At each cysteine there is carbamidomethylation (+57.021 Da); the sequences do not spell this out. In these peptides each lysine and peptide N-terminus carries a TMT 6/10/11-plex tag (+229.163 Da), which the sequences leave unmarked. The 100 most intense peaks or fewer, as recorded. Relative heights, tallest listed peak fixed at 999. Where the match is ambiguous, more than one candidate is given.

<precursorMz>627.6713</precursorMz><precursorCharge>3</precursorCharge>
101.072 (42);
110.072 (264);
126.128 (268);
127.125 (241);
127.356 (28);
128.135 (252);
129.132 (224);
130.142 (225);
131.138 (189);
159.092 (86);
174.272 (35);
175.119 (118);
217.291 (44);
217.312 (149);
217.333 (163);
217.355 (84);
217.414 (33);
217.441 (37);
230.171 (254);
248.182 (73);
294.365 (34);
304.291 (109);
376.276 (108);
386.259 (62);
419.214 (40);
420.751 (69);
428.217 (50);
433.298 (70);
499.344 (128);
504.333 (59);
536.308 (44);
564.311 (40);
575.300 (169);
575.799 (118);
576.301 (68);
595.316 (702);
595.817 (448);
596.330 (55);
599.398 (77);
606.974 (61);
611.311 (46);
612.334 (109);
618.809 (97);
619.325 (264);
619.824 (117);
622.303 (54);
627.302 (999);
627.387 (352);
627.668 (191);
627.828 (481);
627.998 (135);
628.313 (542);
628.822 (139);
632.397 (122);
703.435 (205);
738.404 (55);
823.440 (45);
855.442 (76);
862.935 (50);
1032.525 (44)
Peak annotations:
m/z 376.28: y1
m/z 504.33: y2
m/z 632.40: y3
m/z 703.44: y4
m/z 420.75: y5^2
m/z 564.31: y7^2
m/z 855.44: b5
m/z 428.22: b5^2
m/z 619.33: y8-18^2
m/z 419.21: b5-18^2
m/z 627.67: precursor^3
m/z 101.07: imm Q
m/z 110.07: imm H
m/z 159.09: imm W
m/z 230.17: cleaved tag
m/z 126.13: reporter ion
m/z 127.13: reporter ion
m/z 128.14: reporter ion
m/z 129.13: reporter ion
m/z 130.14: reporter ion
m/z 131.14: reporter ion
m/z 619.82: y8-18^2 13C
m/z 628.00: precursor^3 13C
First choice: HCVQTWHAQQK
Estimated probability: 99%
Elemental formula: C77[13C]8H131N23[15N]2O21S
Calculated mass: 1879.9881 Da
Cleavages seen: 7 of 10
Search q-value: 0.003
Measured neutral mass: 1879.992 Da

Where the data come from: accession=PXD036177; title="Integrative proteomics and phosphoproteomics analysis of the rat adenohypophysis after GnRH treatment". The specimen is from Rattus norvegicus. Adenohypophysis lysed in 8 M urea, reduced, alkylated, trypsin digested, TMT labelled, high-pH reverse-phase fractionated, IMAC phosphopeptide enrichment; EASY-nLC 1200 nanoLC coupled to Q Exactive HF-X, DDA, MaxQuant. Sample conditions: material: adenohypophysis; multiplexed conditions: negative control and GnRH (gonadorelin) treated. Proteins were proteolysed with trypsin. Method used for fragmentation: HCD.